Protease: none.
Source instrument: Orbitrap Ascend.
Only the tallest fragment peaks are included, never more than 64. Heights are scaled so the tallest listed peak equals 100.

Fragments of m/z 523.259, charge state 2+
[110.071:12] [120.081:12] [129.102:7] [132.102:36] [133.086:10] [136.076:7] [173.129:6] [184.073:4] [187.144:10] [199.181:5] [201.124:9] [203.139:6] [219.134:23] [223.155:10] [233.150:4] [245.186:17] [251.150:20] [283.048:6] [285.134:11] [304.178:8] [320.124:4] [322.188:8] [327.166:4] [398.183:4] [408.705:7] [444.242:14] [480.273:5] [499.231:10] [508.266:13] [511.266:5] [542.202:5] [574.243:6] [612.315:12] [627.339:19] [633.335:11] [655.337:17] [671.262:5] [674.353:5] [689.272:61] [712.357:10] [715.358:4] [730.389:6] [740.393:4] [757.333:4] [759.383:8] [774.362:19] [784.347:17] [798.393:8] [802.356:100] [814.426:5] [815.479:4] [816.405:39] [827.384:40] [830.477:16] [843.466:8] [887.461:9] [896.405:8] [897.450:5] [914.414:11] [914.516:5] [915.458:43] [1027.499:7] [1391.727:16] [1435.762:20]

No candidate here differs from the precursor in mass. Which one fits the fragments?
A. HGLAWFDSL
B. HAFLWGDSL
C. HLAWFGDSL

C
Matched b and y ions per candidate: 5 for A, 6 for B and 9 for C.

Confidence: high
What each peak is: 110.071 (imm H); 120.081 (imm F); 132.102 (y1+); 201.124 (y2-H2O+); 219.134 (y2+); 223.155 (a2+); 251.150 (b2+); 304.178 (b3-H2O+); 320.124 (FGD internal); 322.188 (b3+); 480.273 (a4+); 508.266 (b4+); 627.339 (a5+); 655.337 (b5+); 712.357 (b6+); 827.384 (b7+); 896.405 (b8-H2O+); 914.414 (b8+)